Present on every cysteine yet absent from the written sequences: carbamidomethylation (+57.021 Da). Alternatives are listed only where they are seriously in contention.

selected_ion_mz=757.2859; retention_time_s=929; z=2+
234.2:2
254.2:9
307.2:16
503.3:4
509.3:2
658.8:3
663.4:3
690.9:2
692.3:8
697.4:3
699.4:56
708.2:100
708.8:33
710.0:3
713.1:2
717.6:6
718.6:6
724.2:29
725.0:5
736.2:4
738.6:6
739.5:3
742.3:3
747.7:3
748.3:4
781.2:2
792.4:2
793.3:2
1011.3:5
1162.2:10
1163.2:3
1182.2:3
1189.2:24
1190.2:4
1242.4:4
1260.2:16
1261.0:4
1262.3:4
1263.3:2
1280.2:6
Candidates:
- RPAS(ph)DDECPGDSK [0.98]
Chemical formula: C55H89N18O28PS
Share of listed intensity explained: 55%
Backbone bonds with an ion: 5 of 12
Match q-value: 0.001
Protein: E3 ubiquitin-protein ligase UHRF2 (Uhrf2, Q7TMI3)
Location: 665-677
Residues whose order the peaks leave open: R1-P2, S4-D6, E7-C8, P9-D11, S12-K13
Fragment assignments: parent-H3PO4 2+ 708.2, y10 1189.2, b3-H2O 307.2, y11 1260.2, y11-H3PO4 1162.2, b2 254.2, b11 1280.2, b8 1011.3, y10 isotope 1190.2, y11-H2O 1242.4, y5 503.3, y11 isotope 1261.0, parent-H2O 2+ 748.3, b11-H2O 1262.3, y11-H3PO4 isotope 1163.2, b11-H3PO4 1182.2, y2 234.2, b5-H3PO4 509.3, y7 792.4

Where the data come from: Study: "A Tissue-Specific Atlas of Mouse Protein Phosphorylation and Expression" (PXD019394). The sample analysed here came from Mus musculus. Recorded for this sample: run type: fraction series; material: testis; extract: phosphopeptides, SCX-IMAC enrichment; fraction: 10. Digestion protease: trypsin. Instrument: LTQ Orbitrap; fragmentation: CID. Fragment masses are of low resolution, good to about 0.5 m/z.